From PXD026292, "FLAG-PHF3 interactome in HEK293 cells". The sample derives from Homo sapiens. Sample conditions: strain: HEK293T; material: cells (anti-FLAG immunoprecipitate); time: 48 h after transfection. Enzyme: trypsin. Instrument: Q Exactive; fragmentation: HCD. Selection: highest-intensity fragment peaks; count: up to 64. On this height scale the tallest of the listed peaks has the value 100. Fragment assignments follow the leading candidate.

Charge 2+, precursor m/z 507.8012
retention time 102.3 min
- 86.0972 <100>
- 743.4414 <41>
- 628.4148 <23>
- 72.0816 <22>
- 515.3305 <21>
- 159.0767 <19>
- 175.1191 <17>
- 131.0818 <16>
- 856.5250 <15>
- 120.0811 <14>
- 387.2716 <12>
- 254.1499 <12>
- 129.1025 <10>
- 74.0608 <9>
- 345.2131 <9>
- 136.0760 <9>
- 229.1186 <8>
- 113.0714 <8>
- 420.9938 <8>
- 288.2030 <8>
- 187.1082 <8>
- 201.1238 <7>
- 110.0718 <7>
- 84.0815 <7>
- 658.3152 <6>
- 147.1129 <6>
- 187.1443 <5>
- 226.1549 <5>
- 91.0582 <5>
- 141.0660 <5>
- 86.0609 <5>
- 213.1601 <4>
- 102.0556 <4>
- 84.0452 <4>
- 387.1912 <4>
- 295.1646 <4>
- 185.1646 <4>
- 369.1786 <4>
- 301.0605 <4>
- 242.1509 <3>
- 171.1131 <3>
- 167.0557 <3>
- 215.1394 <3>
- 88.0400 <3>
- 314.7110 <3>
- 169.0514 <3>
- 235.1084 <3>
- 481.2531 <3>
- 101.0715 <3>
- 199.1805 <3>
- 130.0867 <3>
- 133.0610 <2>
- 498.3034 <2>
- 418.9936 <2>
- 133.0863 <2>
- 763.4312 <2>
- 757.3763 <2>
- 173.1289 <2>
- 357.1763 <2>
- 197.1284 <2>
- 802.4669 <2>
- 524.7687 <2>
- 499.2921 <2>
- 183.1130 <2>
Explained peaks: y1+ at 175.1191; y2+ at 288.2030; y3+ at 387.2716; y4+ at 515.3305; y5+ at 628.4148; y5++ at 314.7110; y6+ at 743.4414; y7+ at 856.5250; b2+ at 159.0767; b4+ at 387.1912; y4-NH3+ at 498.3034; b2-H2O+ at 141.0660; b3-H2O+ at 254.1499; b4-H2O+ at 369.1786; a2+ at 131.0818; precursor-NH3++ at 499.2921; int VI-CO at 185.1646; int TL-CO at 187.1443; int TL-H2O at 197.1284; int LD-CO at 201.1238; int VI at 213.1601; int TL at 215.1394; int LD at 229.1186; int LQ at 242.1509; int DLQ at 357.1763; Imm-V at 72.0816; Imm-T at 74.0608; Imm-Q-NH3 at 84.0452; Imm-L/I at 86.0972; Imm-D at 88.0400; Imm-Q at 101.0715
Sequence: GTLDLQVIR - almost certain, 99%
Mods: none | Matched intensity: 71% | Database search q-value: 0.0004 | Protein's organism: Homo sapiens | Neutral mass: 1013.588 Da | Residues the ladder does not order: G1-T2